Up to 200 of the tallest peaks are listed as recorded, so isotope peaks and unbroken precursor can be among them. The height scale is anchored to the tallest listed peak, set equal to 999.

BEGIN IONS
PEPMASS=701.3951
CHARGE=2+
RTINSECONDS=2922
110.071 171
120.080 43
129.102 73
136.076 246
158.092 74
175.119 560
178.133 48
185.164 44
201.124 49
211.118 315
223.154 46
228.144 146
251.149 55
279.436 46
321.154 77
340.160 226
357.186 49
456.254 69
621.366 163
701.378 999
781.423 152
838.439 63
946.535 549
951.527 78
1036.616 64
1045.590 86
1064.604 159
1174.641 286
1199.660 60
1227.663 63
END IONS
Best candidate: AREVPVEGLLYR
Assignment confidence: 0.99
Lower-ranked matches: none in contention
Modifications: none | Elemental formula: C63H104N18O18 | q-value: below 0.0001 | Measured neutral mass: 1400.776 Da | Order taken from the database: A1-R2, P5-E7
Labelled peaks:
mz,ion
175.119,y1
621.366,y5
946.535,y8
1045.590,y9
1174.641,y10
228.144,b2
357.186,b3
456.254,b4
781.423,b7
838.439,b8
951.527,b9
1064.604,b10
1227.663,b11
158.092,y1-NH3
321.154,y2-NH3
211.118,b2-NH3
340.160,b3-NH3
1036.616,a10
136.076,imm(Y)

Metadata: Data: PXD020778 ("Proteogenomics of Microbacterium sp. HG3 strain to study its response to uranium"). The biological source of the sample is Microbacterium sp. Proteolytic enzyme: trypsin. Data were collected on Q Exactive HF.